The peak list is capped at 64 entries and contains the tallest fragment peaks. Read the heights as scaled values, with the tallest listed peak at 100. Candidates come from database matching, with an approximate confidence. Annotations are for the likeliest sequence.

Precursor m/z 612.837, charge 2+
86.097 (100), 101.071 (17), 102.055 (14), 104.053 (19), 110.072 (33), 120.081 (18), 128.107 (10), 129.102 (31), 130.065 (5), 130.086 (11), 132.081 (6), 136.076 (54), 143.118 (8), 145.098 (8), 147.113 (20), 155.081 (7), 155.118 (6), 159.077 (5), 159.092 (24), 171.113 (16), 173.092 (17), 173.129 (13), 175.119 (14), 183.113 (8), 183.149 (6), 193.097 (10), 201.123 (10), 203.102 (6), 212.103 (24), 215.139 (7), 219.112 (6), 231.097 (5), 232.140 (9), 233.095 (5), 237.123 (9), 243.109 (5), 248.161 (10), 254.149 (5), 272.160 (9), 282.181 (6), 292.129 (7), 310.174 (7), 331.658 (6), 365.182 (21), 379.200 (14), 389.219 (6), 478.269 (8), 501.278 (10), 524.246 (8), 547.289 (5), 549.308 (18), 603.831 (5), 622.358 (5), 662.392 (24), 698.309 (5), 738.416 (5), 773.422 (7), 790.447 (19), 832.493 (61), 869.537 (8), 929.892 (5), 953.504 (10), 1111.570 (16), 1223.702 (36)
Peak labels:
  86.097 immonium L/I
  101.071 immonium Q
  104.053 immonium M
  129.102 y1-H2O+
  130.086 y1-NH3+
  136.076 immonium Y
  143.118 a2+
  147.113 y1+
  159.077 internal GT
  171.113 b2+
  233.095 internal MT
  248.161 y2+
  254.149 b3-H2O+
  272.160 b3+
  292.129 internal YQ
  379.200 y3+
  478.269 y4+
  547.289 y10-H2O++
  549.308 y5+
  603.831 parent-H2O++
  662.392 y6+
  773.422 y7-NH3+
  790.447 y7+
  953.504 y8+
  1111.570 y10+
Sequences that fit:
  IGTYQIAVMTK, near certain
Mods: none
Elemental formula: C55H93N13O16S
Share of listed intensity explained: 49%
Source protein: Translation initiation factor eIF2B subunit alpha (NEMVEDRAFT_v1g246207, A7SMK4)
Protein positions: 211-221
Species: Nematostella vectensis
Observed mass: 1223.659 Da
Residues whose order the peaks leave open: none

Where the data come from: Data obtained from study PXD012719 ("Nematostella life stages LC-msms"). Organism of origin: Nematostella vectensis. Protease used: trypsin. Instrument used: Q Exactive. Fragment m/z values are singly charged equivalents where a charge could be assigned, and as recorded otherwise.